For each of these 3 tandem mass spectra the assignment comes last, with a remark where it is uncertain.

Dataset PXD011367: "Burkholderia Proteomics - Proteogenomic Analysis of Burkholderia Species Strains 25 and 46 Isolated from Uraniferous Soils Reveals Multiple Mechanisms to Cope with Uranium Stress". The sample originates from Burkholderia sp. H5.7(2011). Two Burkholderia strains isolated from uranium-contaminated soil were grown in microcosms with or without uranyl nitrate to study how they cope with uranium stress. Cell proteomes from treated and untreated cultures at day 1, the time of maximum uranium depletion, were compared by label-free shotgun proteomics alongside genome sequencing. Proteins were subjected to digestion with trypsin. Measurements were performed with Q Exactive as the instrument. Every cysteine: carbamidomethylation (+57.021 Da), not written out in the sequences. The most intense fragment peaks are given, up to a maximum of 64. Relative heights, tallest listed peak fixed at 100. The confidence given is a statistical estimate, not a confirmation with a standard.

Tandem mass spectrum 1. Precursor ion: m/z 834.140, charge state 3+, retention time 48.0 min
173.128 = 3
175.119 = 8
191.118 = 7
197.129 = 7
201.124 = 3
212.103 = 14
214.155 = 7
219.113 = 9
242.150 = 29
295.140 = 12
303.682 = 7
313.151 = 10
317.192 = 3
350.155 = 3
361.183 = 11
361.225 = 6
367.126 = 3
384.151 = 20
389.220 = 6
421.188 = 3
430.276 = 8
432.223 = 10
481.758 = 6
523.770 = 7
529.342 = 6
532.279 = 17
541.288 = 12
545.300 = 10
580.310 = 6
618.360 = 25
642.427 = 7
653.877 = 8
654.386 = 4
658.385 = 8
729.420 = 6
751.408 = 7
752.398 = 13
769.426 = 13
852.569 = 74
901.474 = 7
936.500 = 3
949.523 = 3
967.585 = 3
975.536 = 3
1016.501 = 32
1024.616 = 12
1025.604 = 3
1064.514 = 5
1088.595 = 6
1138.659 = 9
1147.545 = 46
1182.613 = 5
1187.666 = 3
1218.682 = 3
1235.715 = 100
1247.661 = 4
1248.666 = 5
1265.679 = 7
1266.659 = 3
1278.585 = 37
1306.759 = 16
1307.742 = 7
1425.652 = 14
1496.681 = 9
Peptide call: QLKNGLDPNTLAPNGDPLIVIAAR (0.70); alternatively QLKNGLDPNTLAPNGDPLLVIAAR (0.30)
The sequence fits with Ile and with Leu.
Labelled peaks for the leading candidate:
- 175.12: y1
- 212.10: int. PN
- 214.16: a2
- 242.15: b2
- 295.14: int. PNT-H2O
- 313.15: int. PNT
- 317.19: y3
- 384.15: int. PNGD
- 430.28: y4
- 481.76: b9-H2O++
- 529.34: y5
- 532.28: b10-H2O++
- 541.29: b10++
- 618.36: y12++
- 642.43: y6
- 653.88: y13++
- 654.39: b6
- 751.41: b7-H2O
- 752.40: b7-NH3
- 769.43: b7
- 852.57: y8
- 967.59: y9
- 1024.62: y10
- 1138.66: y11
- 1218.68: y12-NH3
- 1235.72: y12
- 1247.66: b12-H2O
- 1248.67: b12-NH3
- 1265.68: b12
- 1306.76: y13

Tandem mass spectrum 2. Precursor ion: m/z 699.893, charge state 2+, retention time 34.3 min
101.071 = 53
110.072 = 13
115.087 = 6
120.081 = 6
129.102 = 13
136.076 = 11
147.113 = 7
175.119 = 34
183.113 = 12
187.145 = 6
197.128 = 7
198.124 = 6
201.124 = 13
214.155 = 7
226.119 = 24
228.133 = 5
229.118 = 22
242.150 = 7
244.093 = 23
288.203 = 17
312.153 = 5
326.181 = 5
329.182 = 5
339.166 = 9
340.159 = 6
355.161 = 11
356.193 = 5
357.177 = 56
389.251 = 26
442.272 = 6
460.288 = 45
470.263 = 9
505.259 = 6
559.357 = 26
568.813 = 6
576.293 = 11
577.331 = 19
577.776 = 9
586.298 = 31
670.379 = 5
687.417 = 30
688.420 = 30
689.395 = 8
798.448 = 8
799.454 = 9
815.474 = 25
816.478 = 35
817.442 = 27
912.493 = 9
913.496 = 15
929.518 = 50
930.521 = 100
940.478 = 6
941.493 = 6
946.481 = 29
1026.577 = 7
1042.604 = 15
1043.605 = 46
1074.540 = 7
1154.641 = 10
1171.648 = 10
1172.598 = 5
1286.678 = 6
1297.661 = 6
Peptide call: LDQLNQQVATLR (0.65); alternatively IDQLNQQVATLR (0.30)
The sequence fits with Ile and with Leu.
Labelled peaks for the leading candidate:
- 101.07: Q immonium
- 175.12: y1
- 201.12: a2
- 229.12: b2
- 288.20: y2
- 329.18: a3
- 339.17: b3-H2O
- 356.19: int. QLN
- 357.18: b3
- 389.25: y3
- 460.29: y4
- 470.26: b4
- 559.36: y5
- 687.42: y6
- 798.45: y7-NH3
- 815.47: y7
- 912.49: y8-NH3
- 929.52: y8
- 1042.60: y9

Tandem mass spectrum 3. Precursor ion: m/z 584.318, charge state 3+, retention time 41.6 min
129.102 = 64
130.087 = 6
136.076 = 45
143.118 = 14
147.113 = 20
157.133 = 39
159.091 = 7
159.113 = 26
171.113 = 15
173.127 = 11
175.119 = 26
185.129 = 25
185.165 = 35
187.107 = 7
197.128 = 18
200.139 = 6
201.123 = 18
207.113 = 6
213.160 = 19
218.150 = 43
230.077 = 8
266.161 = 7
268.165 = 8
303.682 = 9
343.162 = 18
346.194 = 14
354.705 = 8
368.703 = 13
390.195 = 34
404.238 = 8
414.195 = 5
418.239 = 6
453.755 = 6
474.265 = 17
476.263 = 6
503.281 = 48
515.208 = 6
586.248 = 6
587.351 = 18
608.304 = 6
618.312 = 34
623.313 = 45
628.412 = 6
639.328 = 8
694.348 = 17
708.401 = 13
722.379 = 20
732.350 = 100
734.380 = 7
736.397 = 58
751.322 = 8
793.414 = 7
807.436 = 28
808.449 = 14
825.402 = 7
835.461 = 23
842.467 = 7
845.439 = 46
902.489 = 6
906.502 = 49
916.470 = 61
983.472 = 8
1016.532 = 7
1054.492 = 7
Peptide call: KHDIEIVAINDLGDAK (0.50); alternatively KHDLEIVAINDLGDAK (0.50)
The sequence fits with Ile and with Leu.
Labelled peaks for the leading candidate:
- 129.10: y1-H2O
- 130.09: y1-NH3
- 143.12: int. VA-CO
- 147.11: y1
- 157.13: int. AI-CO
- 171.11: int. VA
- 185.13: int. AI
- 185.17: int. IV-CO
- 200.14: y2-H2O
- 201.12: y2-NH3
- 213.16: int. IV
- 218.15: y2
- 230.08: int. ND
- 266.16: b2
- 343.16: int. IND
- 368.70: b6++
- 390.20: y4
- 414.20: int. AIND
- 418.24: b7++
- 453.76: b8++
- 476.26: b4-H2O
- 503.28: y5
- 618.31: y6
- 623.31: b5
- 708.40: a6
- 732.35: y7
- 734.38: y14-H2O++
- 736.40: b6
- 835.46: b7
- 845.44: y8
- 906.50: b8
- 916.47: y9